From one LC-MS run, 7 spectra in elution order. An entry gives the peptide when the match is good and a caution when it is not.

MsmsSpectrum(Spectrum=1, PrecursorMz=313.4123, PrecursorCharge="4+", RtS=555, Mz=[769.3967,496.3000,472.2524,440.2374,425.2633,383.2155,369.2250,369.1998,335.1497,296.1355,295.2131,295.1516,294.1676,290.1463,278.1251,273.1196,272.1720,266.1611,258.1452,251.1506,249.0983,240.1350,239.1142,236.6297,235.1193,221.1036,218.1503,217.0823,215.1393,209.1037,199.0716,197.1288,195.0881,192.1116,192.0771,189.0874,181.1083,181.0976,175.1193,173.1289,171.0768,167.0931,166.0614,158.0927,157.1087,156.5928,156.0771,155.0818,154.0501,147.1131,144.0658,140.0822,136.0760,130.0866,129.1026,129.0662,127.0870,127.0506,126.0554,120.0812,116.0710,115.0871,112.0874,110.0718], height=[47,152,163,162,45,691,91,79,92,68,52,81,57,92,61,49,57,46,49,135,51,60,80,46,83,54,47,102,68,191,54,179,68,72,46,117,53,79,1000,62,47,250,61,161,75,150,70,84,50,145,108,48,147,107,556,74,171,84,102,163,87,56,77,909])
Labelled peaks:
175.12 → y1
110.07 → Imm-H
383.22 → y3
209.10 → int AH
158.09 → y1-NH3
496.30 → y4
156.59 → y2 2+
189.09 → a2
217.08 → b2
290.15 → b7 3+
295.15 → y2-NH3
239.11 → int TH
112.09 → Imm-R-NH3
157.11 → y1-H2O
192.11 → y3 2+
294.17 → y2-H2O
199.07 → b2-H2O
221.10 → int TH-H2O
181.11 → int AH-CO
769.40 → y6
266.16 → int HK
Candidate sequences: {"DTHKSE(cam)IAHR": 0.30, "DTHK(cam)SEIAHR": 0.20, "DTH(cam)KSEIAHR": 0.15}

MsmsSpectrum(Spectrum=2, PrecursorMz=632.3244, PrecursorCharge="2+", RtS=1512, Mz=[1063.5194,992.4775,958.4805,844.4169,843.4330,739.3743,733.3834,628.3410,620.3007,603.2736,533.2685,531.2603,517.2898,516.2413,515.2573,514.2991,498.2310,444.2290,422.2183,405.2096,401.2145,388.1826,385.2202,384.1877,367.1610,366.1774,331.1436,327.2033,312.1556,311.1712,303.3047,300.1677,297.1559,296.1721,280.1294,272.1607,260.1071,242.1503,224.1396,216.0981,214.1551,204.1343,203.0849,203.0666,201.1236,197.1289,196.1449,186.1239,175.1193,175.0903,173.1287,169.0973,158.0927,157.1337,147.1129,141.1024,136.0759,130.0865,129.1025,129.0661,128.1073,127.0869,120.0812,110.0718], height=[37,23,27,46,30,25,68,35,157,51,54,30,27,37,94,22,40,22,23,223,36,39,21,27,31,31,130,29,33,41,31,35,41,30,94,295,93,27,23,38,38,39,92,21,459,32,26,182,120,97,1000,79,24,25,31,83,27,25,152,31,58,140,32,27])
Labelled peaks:
173.13 → a2
201.12 → b2
272.16 → b3
405.21 → y3
620.30 → y5
331.14 → int AMQ
175.09 → int AM-CO
515.26 → y4-H2O
260.11 → int MQ
203.08 → int AM
733.38 → y6
533.27 → y4
603.27 → y5-NH3
844.42 → y7-NH3
388.18 → y3-NH3
214.16 → int QI-CO
216.10 → int SQ
516.24 → y4-NH3
1063.52 → y9
401.21 → int SQK(cam)
300.17 → int K(cam)N
531.26 → b5
843.43 → y7-H2O
242.15 → int QI
422.22 → y7-H2O 2+
992.48 → y8
444.23 → int AMQI
514.30 → int ISQK(cam)
203.07 → y2-NH3
Candidate sequences: {"TVAMQISQK(cam)NS": 0.75}

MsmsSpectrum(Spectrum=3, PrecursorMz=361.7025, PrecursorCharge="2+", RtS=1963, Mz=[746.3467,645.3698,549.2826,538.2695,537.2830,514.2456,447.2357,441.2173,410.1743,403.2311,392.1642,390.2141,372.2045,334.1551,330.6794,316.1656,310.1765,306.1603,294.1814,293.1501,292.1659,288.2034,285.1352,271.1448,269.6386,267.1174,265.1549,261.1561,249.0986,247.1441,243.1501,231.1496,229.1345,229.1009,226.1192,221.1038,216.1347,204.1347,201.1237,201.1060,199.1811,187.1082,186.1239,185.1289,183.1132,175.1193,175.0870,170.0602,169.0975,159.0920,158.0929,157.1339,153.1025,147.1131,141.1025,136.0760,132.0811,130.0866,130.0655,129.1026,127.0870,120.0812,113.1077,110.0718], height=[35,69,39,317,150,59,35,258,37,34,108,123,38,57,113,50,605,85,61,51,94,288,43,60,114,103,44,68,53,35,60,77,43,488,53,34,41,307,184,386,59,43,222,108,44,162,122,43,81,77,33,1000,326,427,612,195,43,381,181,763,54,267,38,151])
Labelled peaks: -
Candidate sequences: no reliable match

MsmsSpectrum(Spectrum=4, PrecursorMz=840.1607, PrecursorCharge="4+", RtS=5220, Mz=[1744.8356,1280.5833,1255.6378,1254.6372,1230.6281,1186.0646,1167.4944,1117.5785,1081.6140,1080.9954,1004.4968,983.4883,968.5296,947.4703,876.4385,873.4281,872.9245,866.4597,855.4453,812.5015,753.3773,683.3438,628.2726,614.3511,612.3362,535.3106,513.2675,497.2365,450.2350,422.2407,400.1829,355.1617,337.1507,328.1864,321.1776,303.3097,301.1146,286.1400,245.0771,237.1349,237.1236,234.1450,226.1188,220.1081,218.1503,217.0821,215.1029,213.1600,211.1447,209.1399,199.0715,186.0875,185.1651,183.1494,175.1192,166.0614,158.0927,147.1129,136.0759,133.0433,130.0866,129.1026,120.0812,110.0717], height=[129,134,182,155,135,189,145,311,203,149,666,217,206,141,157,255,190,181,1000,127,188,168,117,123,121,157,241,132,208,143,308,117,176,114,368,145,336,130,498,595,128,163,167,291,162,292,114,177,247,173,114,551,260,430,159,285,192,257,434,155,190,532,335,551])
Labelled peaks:
1004.50 → y9
186.09 → b2
110.07 → Imm-H
136.08 → Imm-Y
301.11 → b3
1117.58 → y10
400.18 → b4
873.43 → y15 2+ isotope
513.27 → b5
158.09 → a2
872.92 → y15 2+
1255.64 → y11 isotope
683.34 → y12-H2O 2+
175.12 → y1
876.44 → y7
1254.64 → y11
133.04 → Imm-C(cam)
947.47 → y8
497.24 → int PLGND
286.14 → int ADV
1744.84 → y15
612.34 → b6
628.27 → int PYTEH
328.19 → int DVL
Candidate sequences: {"NADVLVSTTSPLGNDEPYTEHIGAC(cam)GEK(cam)GIR": 0.35}

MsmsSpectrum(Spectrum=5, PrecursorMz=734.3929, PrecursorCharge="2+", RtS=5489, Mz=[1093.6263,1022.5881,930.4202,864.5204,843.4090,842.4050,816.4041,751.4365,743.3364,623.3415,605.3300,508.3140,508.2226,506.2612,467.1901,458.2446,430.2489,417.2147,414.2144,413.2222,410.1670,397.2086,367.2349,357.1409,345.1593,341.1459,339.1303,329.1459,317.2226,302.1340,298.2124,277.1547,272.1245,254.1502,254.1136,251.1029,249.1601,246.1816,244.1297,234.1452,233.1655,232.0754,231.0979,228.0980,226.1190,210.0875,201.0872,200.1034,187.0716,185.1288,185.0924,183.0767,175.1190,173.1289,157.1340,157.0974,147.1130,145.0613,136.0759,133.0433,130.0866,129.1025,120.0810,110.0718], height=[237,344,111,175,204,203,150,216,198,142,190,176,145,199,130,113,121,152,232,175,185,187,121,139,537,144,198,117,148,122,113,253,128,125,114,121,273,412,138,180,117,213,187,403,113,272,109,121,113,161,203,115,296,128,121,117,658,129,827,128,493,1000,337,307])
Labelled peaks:
129.10 → y1-H2O
136.08 → Imm-Y
147.11 → y1
130.09 → y1-NH3
246.18 → y2
228.10 → b3-H2O
1022.59 → y9
1093.63 → y10
414.21 → b9-H2O 2+
751.44 → y6
506.26 → int KDYV
605.33 → y5-H2O
508.31 → y4
864.52 → y7
623.34 → y5
357.14 → b4-H2O
145.06 → b2
302.13 → int TEA
Candidate sequences: {"GSTEASAIKDYVVK": 0.99}

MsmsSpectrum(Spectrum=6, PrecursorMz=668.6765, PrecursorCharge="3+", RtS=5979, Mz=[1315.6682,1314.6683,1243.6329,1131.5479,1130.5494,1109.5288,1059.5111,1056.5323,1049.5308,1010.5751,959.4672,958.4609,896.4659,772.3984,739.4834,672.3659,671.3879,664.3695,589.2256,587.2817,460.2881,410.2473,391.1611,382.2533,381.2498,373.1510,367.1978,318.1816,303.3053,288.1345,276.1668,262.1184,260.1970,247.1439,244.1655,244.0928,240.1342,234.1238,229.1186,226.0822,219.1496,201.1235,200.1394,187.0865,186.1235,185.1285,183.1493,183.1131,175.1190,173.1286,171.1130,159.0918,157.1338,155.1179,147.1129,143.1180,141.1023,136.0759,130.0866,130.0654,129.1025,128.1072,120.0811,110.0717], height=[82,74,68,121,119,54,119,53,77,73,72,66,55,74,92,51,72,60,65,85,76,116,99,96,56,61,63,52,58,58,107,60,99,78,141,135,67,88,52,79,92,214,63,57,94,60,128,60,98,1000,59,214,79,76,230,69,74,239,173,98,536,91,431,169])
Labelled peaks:
173.13 → a2
129.10 → y1-H2O
120.08 → Imm-F
136.08 → Imm-Y
147.11 → y1
201.12 → b2
130.09 → y1-NH3
1131.55 → y10 isotope
1059.51 → y9
1130.55 → y10
391.16 → int ENF
587.28 → y5
1315.67 → y12 isotope
772.40 → y6
1314.67 → y12
959.47 → y8 isotope
1243.63 → y11
958.46 → y8
367.20 → y3
373.15 → int ENF-H2O
183.11 → b2-H2O
318.18 → int FVA
Candidate sequences: {"TVENFVALATGEK(cam)GYGYK": 0.75}

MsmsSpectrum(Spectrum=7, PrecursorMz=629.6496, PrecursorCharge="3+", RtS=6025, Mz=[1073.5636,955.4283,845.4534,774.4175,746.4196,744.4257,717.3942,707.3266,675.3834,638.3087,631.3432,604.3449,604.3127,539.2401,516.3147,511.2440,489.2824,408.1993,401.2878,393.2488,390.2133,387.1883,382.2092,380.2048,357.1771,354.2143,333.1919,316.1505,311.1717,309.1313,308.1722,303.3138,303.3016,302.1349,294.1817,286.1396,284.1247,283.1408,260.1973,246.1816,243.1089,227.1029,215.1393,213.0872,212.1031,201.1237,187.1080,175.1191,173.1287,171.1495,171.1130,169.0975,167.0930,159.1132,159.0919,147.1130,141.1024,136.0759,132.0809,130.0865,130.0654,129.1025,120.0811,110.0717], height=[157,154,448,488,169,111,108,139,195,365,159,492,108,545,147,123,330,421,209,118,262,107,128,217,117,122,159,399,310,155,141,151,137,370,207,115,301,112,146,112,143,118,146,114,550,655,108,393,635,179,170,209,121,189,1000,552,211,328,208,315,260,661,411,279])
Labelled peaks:
159.09 → Imm-W
129.10 → y1-H2O
147.11 → y1
539.24 → b4
604.34 → y5
408.20 → b3
120.08 → Imm-F
638.31 → b5
489.28 → y4-H2O
130.09 → y1-NH3
311.17 → int PNV
110.07 → Imm-H
380.20 → a3
294.18 → y2
675.38 → y6
746.42 → y7
309.13 → b2
955.43 → b8
707.33 → b6-H2O
382.21 → int APNV
511.24 → a4
167.09 → a1
393.25 → y3
283.14 → int APN
Candidate sequences: {"(cam)-HNVMVSTEWAAPNVFK": 0.60, "H(cam)NVMVSTEWAAPNVFK": 0.15}

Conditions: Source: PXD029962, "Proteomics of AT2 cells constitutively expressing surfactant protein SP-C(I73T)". Organism of origin: Mus musculus. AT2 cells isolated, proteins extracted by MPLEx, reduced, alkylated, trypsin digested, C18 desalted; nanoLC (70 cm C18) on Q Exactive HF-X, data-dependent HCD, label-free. The sample: strain: C57BL/6J; material: isolated lung alveolar type 2 cells; genotype: wild type (WT/CreERT). The peptides result from digestion with trypsin. The data were collected using HCD fragmentation.